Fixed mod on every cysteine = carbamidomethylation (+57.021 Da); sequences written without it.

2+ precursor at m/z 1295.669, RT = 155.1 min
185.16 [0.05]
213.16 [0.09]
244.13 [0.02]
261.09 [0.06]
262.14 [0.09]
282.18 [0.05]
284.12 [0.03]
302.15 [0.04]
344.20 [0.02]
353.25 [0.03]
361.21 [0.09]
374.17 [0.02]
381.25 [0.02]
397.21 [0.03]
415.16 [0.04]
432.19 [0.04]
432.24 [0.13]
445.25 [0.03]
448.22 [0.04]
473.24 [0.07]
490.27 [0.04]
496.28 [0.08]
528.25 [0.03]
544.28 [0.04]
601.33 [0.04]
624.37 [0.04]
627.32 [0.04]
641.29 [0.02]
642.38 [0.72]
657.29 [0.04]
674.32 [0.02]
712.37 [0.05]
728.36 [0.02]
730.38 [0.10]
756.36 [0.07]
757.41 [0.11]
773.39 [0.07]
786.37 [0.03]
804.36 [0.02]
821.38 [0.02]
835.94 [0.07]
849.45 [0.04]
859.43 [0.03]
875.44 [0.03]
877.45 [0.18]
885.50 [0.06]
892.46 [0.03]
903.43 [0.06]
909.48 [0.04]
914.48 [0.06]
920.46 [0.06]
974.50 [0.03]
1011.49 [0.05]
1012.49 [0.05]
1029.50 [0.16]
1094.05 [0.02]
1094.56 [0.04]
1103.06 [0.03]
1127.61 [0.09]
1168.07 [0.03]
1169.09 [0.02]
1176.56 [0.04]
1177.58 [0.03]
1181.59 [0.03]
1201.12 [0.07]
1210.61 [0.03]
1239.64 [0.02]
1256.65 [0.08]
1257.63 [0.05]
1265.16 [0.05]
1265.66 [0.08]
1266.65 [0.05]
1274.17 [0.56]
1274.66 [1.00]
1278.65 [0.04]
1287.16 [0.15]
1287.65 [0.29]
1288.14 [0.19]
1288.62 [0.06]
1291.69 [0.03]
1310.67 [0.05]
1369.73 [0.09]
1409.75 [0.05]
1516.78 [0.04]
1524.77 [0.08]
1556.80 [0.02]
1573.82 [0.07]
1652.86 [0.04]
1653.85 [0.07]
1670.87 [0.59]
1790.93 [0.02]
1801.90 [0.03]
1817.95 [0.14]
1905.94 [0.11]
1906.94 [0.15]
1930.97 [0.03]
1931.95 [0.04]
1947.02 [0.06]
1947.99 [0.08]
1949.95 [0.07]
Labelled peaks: 262.14 [y2+]; 361.21 [y3+]; 432.24 [y4+]; 642.38 [y6+]; 757.41 [y7+]; 885.50 [y8+]; 1127.61 [y10+]; 1256.65 [y11+]; 1369.73 [y12+]; 1516.78 [y13+]; 1573.82 [y14+]; 1670.87 [y15+]; 835.94 [y15++]; 1817.95 [y16+]; 909.48 [y16++]; 213.16 [b2+]; 344.20 [b3+]; 473.24 [b4+]; 773.39 [b6+]; 920.46 [b7+]; 244.13 [y2-H2O+]; 624.37 [y6-H2O+]; 1556.80 [y14-NH3+]; 1652.86 [y15-H2O+]; 1653.85 [y15-NH3+]; 627.32 [b5-NH3+]; 756.36 [b6-NH3+]; 903.43 [b7-NH3+]; 185.16 [a2+]; 445.25 [a4+]; 892.46 [a7+]; 1287.16 [p-NH3++]; 261.09 [internal ME]; 282.18 [internal PLA]; 302.15 [internal FPG]; 374.17 [internal LME]; 381.25 [internal PLAV]; 397.21 [internal DPLA]; 432.19 [internal MEK[Carbamyl]]; 448.22 [internal K[Carbamyl]EF]; 496.28 [internal PLAVD]; 544.28 [internal PGFLE]; 1287.65 [p-NH3++ M+1]
Call: VLMEK[Carbamyl]EFPGFLENQKDPLAVDK
Probability: 0.50
Next best: [Carbamyl]-VLMEKEFPGFLENQKDPLAVDK (confidence 0.45)
Protein match: Protein S100-A10 (S100A10, P60903) | Residues: 33-54 | Neutral mass: 2589.323 Da

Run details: The sample under study is from Homo sapiens. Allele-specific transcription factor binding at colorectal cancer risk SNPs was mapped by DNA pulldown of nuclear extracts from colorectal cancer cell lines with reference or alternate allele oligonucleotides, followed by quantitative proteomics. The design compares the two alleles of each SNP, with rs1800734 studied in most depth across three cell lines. The protease used was trypsin. MS2 fragmentation method: HCD.